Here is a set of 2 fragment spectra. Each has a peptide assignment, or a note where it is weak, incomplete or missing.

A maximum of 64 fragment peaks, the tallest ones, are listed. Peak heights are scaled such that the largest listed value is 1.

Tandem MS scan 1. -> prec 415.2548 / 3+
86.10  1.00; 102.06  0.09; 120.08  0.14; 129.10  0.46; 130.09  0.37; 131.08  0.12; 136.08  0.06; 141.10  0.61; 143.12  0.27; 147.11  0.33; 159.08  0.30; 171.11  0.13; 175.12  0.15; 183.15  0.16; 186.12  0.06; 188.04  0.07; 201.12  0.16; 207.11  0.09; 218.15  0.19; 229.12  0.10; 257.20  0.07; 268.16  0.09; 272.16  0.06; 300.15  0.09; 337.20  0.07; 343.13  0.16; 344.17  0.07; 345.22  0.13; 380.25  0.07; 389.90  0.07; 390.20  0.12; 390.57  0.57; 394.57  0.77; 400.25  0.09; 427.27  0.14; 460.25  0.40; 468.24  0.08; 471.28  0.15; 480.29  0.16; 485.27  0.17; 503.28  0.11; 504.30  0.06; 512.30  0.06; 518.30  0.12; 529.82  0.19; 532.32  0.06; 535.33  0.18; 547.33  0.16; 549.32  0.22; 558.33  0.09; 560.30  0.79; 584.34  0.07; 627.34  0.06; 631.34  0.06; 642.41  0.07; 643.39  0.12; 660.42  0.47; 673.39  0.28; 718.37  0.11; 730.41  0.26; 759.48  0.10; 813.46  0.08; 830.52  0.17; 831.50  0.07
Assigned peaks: y1 at 147.11, y4 at 547.33, y6 at 759.48, y6^2 at 380.25, y7 at 830.52, y8^2 at 480.29, y9^2 at 529.82, b4 at 485.27, b7^2 at 427.27, b9^2 at 549.32, y1-18 at 129.10, y1-17 at 130.09, y8-18^2 at 471.28, b2-17 at 268.16, b4-17 at 468.24, a2 at 257.20, internal-VEA at 300.15, imm(L/I) at 86.10, imm(E) at 102.06, imm(F) at 120.08
Leading candidate: K[Carbamidomethyl]VEAIVRPFK
Est. probability: 0.65
Other candidates: [Carbamidomethyl]-KVEAIVRPFK, 0.15; [Carbamidomethyl]-KVEAVIRPFK, 0.05

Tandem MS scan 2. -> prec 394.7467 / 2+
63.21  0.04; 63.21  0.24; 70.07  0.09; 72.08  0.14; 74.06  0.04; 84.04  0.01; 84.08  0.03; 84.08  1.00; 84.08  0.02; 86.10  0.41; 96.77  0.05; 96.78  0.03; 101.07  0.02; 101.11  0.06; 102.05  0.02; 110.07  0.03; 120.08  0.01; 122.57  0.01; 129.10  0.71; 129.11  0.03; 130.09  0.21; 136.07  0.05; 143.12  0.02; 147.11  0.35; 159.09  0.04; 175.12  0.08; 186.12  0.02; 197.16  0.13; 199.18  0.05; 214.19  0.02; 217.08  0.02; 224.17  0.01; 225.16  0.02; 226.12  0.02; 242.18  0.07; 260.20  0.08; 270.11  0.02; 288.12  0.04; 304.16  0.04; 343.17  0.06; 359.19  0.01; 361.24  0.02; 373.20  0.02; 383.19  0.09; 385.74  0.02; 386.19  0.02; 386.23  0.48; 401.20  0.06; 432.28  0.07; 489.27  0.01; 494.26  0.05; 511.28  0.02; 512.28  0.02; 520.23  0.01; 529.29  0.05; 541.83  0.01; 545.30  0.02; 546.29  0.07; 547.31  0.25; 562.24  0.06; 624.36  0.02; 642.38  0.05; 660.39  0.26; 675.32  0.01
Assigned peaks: y1 at 147.11, y2 at 260.20, y3 at 361.24, y4 at 432.28, y5 at 547.31, y6 at 660.39, b2 at 242.18, b5 at 529.29, b6 at 642.38, y1-18 at 129.10, y1-17 at 130.09, b2-18 at 224.17, b2-17 at 225.16, b5-18 at 511.28, a1 at 101.11, a2 at 214.19, parent-18^2 at 385.74, parent-17^2 at 386.23, internal-N[Deamidated]AT at 288.12, internal-IN[Deamidated]AT at 401.20, imm(T) at 74.06, imm(K-17) at 84.08, imm(L/I) at 86.10
Leading candidate: KIN[Deamidated]ATIK
Est. probability: 0.40
Other candidates: KN[Deamidated]IATIK, 0.35

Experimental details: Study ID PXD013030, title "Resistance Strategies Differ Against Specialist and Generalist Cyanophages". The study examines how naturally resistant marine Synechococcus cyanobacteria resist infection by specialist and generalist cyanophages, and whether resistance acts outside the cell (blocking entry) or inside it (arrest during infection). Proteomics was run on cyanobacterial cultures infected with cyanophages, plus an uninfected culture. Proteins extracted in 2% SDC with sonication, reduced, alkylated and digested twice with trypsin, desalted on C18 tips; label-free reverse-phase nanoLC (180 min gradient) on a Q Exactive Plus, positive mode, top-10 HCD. Recorded for this sample: organism: Synechococcus; treatment: cyanophage infection. Digested with trypsin. Peptides were fragmented with HCD.